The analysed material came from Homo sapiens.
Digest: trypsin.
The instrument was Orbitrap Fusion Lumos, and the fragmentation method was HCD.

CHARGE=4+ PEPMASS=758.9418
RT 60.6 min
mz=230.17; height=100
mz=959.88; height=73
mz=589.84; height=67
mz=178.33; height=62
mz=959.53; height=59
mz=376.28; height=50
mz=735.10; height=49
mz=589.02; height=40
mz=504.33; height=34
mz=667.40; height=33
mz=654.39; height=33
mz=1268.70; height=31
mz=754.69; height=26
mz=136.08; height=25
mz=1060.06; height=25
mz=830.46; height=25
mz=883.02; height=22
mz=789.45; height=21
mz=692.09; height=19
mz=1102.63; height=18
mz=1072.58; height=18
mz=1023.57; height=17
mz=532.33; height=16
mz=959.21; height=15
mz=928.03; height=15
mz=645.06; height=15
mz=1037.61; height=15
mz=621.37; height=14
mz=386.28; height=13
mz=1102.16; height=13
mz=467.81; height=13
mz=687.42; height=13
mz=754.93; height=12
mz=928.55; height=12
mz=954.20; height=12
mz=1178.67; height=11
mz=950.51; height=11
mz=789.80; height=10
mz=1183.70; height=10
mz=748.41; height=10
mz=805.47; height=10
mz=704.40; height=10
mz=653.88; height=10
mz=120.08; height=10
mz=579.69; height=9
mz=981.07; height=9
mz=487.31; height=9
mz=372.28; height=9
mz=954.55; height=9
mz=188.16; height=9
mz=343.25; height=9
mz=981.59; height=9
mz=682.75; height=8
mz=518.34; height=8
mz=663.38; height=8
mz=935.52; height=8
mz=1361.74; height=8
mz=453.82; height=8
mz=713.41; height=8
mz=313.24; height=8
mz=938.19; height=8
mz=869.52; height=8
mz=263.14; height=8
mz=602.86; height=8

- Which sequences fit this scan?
  [TMT6plex]-LK[TMT6plex]AYEDQTK[TMT6plex]PVLEYYQK[TMT6plex] (prob. 99%)

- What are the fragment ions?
  136.08 (imm(Y)) | 230.17 (intact tag) | 343.25 (b1) | 376.28 (y1) | 386.28 (b3^2+) | 467.81 (b4^2+) | 487.31 (y2-NH3) | 504.33 (y2) | 532.33 (b5^2+) | 589.02 (b9^3+) | 589.84 (b6^2+) | 621.37 (b10^3+) | 653.88 (b7^2+) | 654.39 (b11^3+) | 667.40 (y3) | 692.09 (b12^3+) | 704.40 (b8^2+) | 735.10 (b13^3+) | 754.69 (precursor-NH3^4+) | 789.45 (b14^3+) | 830.46 (y4) | 883.02 (b9^2+) | 928.03 (y11^2+) | 1037.61 (b12^2+) | 1072.58 (y6) | 1102.16 (b13^2+) | 1178.67 (b6) | 1183.70 (b14^2+) | 1268.70 (y8)

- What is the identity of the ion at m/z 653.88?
  m/z: 653.88 | Ion: b7^2+ | Description: the first 7 residues (LKAYEDQ), charge 2+

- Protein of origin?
  GTP:AMP phosphotransferase AK3, mitochondrial (AK3, Q9UIJ7), residues 173 to 189.